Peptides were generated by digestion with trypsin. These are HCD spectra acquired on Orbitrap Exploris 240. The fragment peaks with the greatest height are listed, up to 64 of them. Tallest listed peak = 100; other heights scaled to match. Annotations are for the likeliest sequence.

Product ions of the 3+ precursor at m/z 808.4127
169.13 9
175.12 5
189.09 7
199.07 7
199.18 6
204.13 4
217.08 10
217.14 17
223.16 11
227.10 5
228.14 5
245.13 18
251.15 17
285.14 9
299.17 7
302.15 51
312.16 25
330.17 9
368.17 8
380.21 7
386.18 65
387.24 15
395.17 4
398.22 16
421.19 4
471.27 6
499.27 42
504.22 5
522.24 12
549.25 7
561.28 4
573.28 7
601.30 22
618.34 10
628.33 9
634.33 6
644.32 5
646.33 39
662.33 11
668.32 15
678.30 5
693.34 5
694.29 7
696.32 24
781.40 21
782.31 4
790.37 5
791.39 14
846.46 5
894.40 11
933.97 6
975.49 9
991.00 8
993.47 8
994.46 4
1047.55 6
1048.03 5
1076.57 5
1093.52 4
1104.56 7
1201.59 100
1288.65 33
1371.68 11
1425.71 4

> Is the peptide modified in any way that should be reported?
Yes, specifically carbamidomethylation on C21.

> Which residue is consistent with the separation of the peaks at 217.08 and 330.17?
gap=113.09; residue=leucine or isoleucine (L/I); residue mass=113.08

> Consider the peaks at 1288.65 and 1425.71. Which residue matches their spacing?
It works out to 137.06, which fits histidine (H) (residue mass 137.06).

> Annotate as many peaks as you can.
a2	189.09
b2-H2O	199.07
y2	204.13
b2	217.08
LNA internal	299.17
b3-H2O	312.16
b3	330.17
EQH internal	395.17
y4	421.19
y5-H2O	504.22
y5	522.24
b6	628.33
y7	694.29
y9	894.40
y18^2	933.97
y19^2	991.00
y10	993.47
y20^2	1047.55
y13	1288.65
y14	1425.71

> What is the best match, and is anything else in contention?
DTILNAIEQHPVVVISGDTGC[Carbamidomethyl]GK, very strong

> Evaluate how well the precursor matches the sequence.
We calculate m/z 808.4127, so the error is 0.0 ppm.

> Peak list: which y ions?
y2, y4, y5, y7, y9, y10, y13, y14, y18, y19 and y20.

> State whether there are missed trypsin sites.
No, none.